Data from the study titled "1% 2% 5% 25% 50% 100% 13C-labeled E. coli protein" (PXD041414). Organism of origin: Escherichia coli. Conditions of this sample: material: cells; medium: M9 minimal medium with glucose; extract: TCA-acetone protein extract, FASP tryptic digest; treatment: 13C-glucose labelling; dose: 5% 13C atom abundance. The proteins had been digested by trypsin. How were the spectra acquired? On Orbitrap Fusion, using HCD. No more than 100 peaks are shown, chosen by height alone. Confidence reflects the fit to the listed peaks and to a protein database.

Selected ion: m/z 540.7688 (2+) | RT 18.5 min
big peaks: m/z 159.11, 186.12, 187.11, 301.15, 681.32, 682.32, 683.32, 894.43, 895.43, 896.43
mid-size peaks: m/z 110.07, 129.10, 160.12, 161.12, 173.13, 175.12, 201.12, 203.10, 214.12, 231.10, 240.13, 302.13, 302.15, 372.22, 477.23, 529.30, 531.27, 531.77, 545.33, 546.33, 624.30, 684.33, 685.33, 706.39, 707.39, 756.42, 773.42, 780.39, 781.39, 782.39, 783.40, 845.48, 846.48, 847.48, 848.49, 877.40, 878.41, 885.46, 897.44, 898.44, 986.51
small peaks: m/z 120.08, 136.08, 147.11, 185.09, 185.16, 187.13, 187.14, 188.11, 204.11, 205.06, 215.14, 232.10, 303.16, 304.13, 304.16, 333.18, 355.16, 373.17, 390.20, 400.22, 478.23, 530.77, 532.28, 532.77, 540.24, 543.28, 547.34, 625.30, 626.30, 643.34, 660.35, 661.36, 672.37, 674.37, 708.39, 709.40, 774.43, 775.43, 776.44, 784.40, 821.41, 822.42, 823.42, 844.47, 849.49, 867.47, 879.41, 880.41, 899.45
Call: SVNVGFSGGEK (0.99)
Monoisotopic mass: 1079.5247 Da
Explained intensity: 66%
Bond coverage: 8 of 10
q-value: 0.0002
Protein: Probable ATP-dependent transporter SufC (sufC, P77499)
Position in protein: 141-151
Neutral mass: 1079.523 Da
Matched peaks: 120.08 Imm-F, 129.10 y1-18, 147.11 y1, 159.11 a2, 160.12 a2 M+1, 186.12 int. VN-28, 187.11 b2, 187.13 int. VN-28 M+1, 188.11 b2 M+1, 214.12 int. VN, 301.15 b3, 302.15 b3 M+1, 303.16 b3 M+2, 333.18 y3, 372.22 a4, 373.17 y4-17, 390.20 y4, 400.22 b4, 477.23 y5, 478.23 y5 M+1, 624.30 y6, 625.30 y6 M+1, 626.30 y6 M+2, 681.32 y7, 682.32 y7 M+1, 683.32 y7 M+2, 684.33 y7 M+3, 780.39 y8, 781.39 y8 M+1, 782.39 y8 M+2, 783.40 y8 M+3, 877.40 y9-17, 878.41 y9-17 M+1, 879.41 y9-17 M+2, 880.41 y9-17 M+3, 894.43 y9, 895.43 y9 M+1, 896.43 y9 M+2, 897.44 y9 M+3